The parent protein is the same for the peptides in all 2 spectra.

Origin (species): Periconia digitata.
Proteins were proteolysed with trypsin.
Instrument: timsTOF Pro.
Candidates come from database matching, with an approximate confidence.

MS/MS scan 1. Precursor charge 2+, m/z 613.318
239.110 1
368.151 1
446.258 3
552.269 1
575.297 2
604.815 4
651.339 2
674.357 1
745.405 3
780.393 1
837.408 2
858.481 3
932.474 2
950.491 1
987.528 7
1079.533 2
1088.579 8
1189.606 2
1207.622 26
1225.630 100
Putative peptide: HTELAVEGLEK (confidence 99%)
Peak assignments:
1225.63	precursor
1088.58	y10
987.53	y9
604.82	precursor-NH3(2+)
745.41	y7
858.48	y8
446.26	y4
837.41	b8
1079.53	b10
575.30	y5
651.34	b6
932.47	b9-H2O
674.36	y6
368.15	b3
552.27	b5
239.11	b2
780.39	b7
950.49	b9

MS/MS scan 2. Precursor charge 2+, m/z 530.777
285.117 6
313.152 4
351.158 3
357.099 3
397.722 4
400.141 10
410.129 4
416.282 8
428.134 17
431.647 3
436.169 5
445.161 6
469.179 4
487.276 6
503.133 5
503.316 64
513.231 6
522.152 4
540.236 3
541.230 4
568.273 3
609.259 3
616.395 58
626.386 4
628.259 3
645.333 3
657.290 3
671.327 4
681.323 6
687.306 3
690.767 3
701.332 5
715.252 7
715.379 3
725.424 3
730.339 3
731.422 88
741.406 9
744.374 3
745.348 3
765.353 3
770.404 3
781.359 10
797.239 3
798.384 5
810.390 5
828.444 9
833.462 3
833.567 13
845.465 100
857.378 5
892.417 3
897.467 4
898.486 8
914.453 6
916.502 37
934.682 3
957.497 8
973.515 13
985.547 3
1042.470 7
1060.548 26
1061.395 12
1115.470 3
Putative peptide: SGANDISGLVK (confidence 99%)
Peak assignments:
845.47	y8
731.42	y7
503.32	y5
616.40	y6
916.50	y9
1060.55	precursor
428.13	b5-NH3
973.52	y10
828.44	y8-NH3
416.28	y4
898.49	y9-H2O
445.16	b5
914.45	b10
487.28	y10(2+)
541.23	b6-NH3
628.26	b7-NH3
540.24	b6-H2O

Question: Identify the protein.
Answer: Tetratricopeptide SHNi-TPR domain-containing protein (PDIGIT_LOCUS8553, A0A9W4UIH1).

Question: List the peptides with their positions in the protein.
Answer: HTELAVEGLEK (303-313), SGANDISGLVK (397-407).

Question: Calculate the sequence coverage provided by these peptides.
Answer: Of 453 residues, they cover 22 (5%).